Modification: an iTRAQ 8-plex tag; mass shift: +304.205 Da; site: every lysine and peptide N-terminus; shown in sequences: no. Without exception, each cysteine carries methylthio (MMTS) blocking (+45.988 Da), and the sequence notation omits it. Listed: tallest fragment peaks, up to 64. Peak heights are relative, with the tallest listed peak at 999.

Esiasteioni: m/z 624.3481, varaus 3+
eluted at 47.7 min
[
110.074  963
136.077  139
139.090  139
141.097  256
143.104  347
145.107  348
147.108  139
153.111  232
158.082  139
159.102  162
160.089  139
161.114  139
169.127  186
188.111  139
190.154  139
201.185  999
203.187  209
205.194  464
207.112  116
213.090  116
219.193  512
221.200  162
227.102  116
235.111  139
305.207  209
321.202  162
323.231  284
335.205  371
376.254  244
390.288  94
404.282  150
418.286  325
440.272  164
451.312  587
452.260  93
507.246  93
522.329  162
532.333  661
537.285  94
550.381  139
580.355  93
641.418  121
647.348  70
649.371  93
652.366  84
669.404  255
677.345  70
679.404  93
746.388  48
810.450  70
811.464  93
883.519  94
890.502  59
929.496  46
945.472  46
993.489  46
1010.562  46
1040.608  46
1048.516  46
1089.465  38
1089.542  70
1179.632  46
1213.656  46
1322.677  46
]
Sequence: LNHLCGADFVK (probable, 90%)
Formula: C69[13C]14H135N21[15N]2O21S2
Calculated mass: 1870.0055 Da
Precursor mass error: +9.1 ppm
Bonds covered: 6 of 10
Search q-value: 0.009
Precursor neutral mass: 1870.022 Da
Assigned peaks:
110.07,immonium H
335.21,b3^2
451.31,y1
532.33,b2
550.38,y2
652.37,b3-NH3
669.40,b3
883.52,y5
1089.54,y7
1322.68,y9-NH3

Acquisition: Sample from Homo sapiens. Sample details: strain: Calu-3; material: cells. For digestion, trypsin was used. Note that the instrument was TripleTOF 5600.